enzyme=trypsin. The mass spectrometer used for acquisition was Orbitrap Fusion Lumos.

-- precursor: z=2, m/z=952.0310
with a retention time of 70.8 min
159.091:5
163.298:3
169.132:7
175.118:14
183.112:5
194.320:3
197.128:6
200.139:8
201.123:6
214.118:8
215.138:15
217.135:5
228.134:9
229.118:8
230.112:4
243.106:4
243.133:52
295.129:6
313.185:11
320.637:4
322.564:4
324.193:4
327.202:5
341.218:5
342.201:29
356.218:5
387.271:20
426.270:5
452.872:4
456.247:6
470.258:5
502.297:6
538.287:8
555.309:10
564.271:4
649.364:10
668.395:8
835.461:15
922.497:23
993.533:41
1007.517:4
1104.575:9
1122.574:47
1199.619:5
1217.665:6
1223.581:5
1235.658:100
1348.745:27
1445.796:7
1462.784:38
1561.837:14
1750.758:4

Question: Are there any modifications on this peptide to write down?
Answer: No, nothing to report.

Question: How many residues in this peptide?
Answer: 17 residues.

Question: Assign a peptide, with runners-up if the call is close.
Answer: IEVVNILEASSVFDIVR (secure)

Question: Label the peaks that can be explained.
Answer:
y(1)	175.118
NI-28 internal	200.139
EV-28 internal	201.123
VN internal	214.118
a(2)	215.138
NI internal	228.134
EV internal	229.118
b(2)	243.133
VVN internal	313.185
b(3)-18	324.193
VNI internal	327.202
NIL internal	341.218
b(3)	342.201
ILE internal	356.218
y(3)	387.271
VVNI internal	426.270
NILE internal	470.258
y(4)	502.297
b(5)-17	538.287
b(5)	555.309
y(5)	649.364
b(6)	668.395
y(7)	835.461
y(8)	922.497
y(9)	993.533
y(10)	1122.574
y(11)	1235.658
y(12)	1348.745
y(13)	1462.784

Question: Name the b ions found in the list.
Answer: b2, b3, b5 and b6.

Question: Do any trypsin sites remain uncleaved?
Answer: None were missed.